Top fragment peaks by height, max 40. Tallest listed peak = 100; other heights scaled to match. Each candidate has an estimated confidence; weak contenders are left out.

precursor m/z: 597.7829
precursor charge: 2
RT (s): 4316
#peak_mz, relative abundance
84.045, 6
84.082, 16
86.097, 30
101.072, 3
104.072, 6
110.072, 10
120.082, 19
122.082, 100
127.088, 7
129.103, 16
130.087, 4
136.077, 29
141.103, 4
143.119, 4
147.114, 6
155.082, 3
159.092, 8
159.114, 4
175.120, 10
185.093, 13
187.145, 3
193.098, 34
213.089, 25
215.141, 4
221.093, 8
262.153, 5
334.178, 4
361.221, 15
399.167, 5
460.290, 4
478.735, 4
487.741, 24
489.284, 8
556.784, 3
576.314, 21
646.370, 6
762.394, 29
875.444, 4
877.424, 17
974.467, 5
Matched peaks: 193.098 (a2); 762.394 (y6); 136.077 (Imm-Y); 213.089 (internal-PD); 487.741 (y8^2); 576.314 (y5); 877.424 (y7); 361.221 (y3); 185.093 (internal-PD-28); 175.120 (y1); 159.092 (Imm-W); 221.093 (b2); 489.284 (y4); 84.045 (Imm-Q-17); 262.153 (y2); 399.167 (internal-PDW); 974.467 (y8); 478.735 (y8-18^2); 101.072 (Imm-Q)
Ranking:
#1 GYPDWSQVSR, confident, 99%
Mods: none | Chemical formula: C53H75N15O17 | Calculated mass: 1193.5465 Da | Precursor mass error: +3.9 ppm | Bond coverage: 8 of 9 | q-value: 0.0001 | Stretches of unproven order: G1-Y2

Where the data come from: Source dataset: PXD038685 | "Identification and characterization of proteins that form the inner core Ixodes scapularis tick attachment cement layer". The study covers Ixodes scapularis and Oryctolagus cuniculus. Laser-captured cement from skin cryosections extracted in urea buffer, reduced (TCEP), alkylated (iodoacetamide), trypsin-digested in solution; nanoflow reversed-phase C18 LC-MS/MS on Easy NanoLC II with Q Exactive, searched against tick and rabbit proteins. The sample: extract: urea protein extract, trypsin digest. Digestion enzyme: trypsin. Instrument: Q Exactive HF.